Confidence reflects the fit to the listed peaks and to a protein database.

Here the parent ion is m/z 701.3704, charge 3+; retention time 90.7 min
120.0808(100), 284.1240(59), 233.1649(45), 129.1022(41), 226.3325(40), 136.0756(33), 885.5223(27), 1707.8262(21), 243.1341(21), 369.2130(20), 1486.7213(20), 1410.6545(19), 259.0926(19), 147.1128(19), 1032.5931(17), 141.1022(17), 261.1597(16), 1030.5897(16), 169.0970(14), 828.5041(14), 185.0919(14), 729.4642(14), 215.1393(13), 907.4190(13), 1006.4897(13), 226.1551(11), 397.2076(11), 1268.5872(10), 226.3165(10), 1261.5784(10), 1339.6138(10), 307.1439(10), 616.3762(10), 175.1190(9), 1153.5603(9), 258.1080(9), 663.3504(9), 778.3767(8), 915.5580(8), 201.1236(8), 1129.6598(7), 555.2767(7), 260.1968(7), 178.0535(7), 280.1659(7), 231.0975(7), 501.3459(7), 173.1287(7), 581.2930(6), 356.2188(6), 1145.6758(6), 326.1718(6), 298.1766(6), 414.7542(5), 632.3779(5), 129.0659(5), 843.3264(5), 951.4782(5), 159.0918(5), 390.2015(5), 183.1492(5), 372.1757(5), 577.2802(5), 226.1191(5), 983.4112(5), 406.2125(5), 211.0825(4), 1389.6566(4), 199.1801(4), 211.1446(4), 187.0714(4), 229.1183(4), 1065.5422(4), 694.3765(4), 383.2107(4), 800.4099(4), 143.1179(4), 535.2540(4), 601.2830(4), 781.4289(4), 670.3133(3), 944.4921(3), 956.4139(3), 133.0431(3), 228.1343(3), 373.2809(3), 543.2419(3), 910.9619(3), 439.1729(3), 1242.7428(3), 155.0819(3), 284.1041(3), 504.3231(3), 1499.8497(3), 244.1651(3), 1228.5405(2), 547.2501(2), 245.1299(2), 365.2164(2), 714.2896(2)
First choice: FLELLPKDSDYYNMLLK 0.99
Modifications: none
Molecular formula: C99H152N20O28S
Monoisotopic mass: 2101.0806 Da
Matched intensity: 32%
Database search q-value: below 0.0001
Measured neutral mass: 2101.089 Da
Stretches of unproven order: F1-L2, D8-D10, Y12-N13
Peaks accounted for:
m/z 120.0808: imm(F)
m/z 129.1022: y1-H2O
m/z 136.0756: imm(Y)
m/z 147.1128: y1
m/z 233.1649: a2
m/z 260.1968: y2
m/z 261.1597: b2
m/z 356.2188: int. LEL
m/z 373.2809: y3
m/z 390.2015: b3
m/z 504.3231: y4
m/z 543.2419: int. PKDSD
m/z 616.3762: b5
m/z 781.4289: y6
m/z 800.4099: y13²⁺
m/z 944.4921: y7
m/z 1261.5784: y10
m/z 1389.6566: y11
m/z 1486.7213: y12

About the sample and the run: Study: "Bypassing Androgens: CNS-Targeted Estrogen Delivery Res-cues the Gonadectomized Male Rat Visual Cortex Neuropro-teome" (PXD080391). Sample: Rattus norvegicus. Sample details: strain: Brown Norway; material: visual cortex; treatment: orchiectomy. Enzyme: trypsin. MS/MS acquired on Orbitrap Exploris 480.